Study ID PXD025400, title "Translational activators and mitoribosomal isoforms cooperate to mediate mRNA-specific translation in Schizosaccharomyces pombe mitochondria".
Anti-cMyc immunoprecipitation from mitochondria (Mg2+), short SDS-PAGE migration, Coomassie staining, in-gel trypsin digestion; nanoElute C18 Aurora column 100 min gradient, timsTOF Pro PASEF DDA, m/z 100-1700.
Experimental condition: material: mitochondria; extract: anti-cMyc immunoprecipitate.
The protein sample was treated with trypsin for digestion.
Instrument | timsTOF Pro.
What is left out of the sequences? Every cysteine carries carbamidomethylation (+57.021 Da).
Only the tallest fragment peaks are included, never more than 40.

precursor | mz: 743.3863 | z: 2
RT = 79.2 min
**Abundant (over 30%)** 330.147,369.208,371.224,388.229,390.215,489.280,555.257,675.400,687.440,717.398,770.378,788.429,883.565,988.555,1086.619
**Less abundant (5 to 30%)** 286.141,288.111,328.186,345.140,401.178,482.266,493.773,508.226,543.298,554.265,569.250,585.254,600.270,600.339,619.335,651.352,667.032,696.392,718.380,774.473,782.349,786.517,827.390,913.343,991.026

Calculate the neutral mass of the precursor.
1484.758 Da, obtained as 2 × (m/z − 1.00728).

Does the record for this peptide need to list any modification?
Nope.

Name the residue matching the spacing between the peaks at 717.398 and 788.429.
The step is 71.031; alanine (A) has residue mass 71.037 and matches it.

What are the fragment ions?
788.43  y_7
390.22  y_3
489.28  y_4
988.56  y_9
717.40  y_6
543.30  y_10++
286.14  b_3
328.19  VEV internal
585.25  b_6

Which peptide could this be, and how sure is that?
VADDPSLAVEVWGK (99%)

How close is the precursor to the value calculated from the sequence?
Using the theoretical m/z of 743.3828, one obtains an error of +4.7 ppm.